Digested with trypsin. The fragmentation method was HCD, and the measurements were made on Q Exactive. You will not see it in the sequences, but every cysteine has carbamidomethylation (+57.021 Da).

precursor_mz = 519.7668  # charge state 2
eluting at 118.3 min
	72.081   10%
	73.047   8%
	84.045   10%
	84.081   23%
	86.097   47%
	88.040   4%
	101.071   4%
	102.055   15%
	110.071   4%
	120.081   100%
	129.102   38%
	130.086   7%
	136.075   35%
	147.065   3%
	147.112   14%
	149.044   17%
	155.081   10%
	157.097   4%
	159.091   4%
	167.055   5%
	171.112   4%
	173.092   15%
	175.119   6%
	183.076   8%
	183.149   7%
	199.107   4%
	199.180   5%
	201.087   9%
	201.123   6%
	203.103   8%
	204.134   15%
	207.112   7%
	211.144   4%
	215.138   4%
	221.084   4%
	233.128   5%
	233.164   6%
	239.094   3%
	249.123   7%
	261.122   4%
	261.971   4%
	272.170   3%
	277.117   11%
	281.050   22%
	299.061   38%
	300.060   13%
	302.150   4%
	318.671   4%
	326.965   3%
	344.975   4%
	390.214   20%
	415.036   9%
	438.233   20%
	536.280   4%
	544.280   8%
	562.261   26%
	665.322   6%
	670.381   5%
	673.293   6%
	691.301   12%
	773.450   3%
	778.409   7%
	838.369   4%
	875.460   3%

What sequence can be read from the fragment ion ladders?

A neutral mass of 1037.519 Da follows from the precursor at m/z 519.7668 with charge 2+.

The y ions, taken from the C-terminus, build up from water plus a proton (19.018):
y1 147.112: +128.094 = K
y? 536.280: +389.168 = residues not identified by this step
y? 665.322: +129.042 = E
y? 778.409: +113.087 = L/I
y? 875.460: +97.051 = P
Delta (MH+ - last y): 163.07 = Y

Partial sequence: YPLE{389.168}K. Leu and Ile weigh the same, so both are written L.

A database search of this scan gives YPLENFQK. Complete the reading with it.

The gap of 389.168 is NFQ, calculated 389.170.
Its calculated mass is 1037.518 Da, and the precursor gives 1037.519.

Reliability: high
Fragment ions:
| m/z | ion |
|---|---|
| 147.11 | y1 |
| 536.28 | y4 |
| 665.32 | y5 |
| 778.41 | y6 |
| 875.46 | y7 |
| 438.23 | y7^2+ |
| 261.12 | b2 |
| 129.10 | y1-H2O |
| 130.09 | y1-NH3 |
| 233.13 | a2 |
| 84.05 | E-H2O immonium |
| 84.08 | K-NH3 immonium |
| 86.10 | L/I immonium |
| 101.07 | Q immonium |
| 102.06 | E immonium |
| 120.08 | F immonium |
| 136.08 | Y immonium |
Probably co-isolated: EAFEGDWGK/2 at m/z 519.73, with b2 201.09, y2 204.13, y3 390.21, y5 562.26, y6 691.30, y7 838.37